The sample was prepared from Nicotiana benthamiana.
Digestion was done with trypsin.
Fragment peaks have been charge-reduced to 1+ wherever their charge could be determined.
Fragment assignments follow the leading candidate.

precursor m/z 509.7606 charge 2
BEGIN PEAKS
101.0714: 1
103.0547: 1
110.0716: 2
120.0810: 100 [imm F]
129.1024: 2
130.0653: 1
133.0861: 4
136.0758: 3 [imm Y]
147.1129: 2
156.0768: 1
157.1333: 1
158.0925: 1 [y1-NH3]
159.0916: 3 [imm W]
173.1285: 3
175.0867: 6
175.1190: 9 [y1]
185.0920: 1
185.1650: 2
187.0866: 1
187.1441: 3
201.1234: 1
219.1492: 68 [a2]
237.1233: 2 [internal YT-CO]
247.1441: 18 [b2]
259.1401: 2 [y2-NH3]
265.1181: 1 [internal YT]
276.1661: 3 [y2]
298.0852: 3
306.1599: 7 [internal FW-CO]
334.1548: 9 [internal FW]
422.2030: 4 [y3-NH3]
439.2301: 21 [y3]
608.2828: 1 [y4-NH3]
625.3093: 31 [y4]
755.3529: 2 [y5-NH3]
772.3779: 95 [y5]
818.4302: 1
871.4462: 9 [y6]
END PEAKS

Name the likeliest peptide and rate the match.
FVFWYTR (firm)